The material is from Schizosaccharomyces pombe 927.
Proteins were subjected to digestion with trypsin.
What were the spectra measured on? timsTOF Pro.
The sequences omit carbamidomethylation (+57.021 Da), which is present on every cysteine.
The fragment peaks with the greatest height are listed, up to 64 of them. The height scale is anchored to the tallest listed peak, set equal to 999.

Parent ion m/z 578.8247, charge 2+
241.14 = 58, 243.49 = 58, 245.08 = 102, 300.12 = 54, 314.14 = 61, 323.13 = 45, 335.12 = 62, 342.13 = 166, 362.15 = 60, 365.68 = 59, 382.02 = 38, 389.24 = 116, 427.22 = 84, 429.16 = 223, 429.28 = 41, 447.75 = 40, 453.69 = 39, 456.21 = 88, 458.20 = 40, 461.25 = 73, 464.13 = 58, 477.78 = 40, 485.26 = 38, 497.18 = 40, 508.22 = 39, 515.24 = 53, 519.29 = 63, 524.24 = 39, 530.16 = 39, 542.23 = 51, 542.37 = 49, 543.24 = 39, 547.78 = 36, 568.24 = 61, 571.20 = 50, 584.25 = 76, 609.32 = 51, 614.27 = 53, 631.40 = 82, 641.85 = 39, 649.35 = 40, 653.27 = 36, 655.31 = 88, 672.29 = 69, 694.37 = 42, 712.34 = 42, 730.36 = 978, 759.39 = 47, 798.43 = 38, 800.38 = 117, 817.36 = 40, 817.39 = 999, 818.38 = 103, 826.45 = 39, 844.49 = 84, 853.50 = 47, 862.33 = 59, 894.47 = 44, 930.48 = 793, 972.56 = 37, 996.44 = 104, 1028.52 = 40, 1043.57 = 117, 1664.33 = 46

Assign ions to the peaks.
389.24: y3
730.36: y6
365.68: y6++
817.39: y7
930.48: y8
1043.57: y9
245.08: internal-DE
300.12: internal-SPD
342.13: internal-PDE
429.16: internal-SPDE
584.25: internal-PDEIE

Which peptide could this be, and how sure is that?
* LLLSPDEIEK (very high)

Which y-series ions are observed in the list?
y3, y6, y7, y8 and y9.

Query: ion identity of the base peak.
m/z 817.39 is assigned as y7, that is, the last 7 residues (SPDEIEK), charge 1+.

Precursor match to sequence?
Since the calculated m/z is 578.8266, the error works out to -3.3 ppm.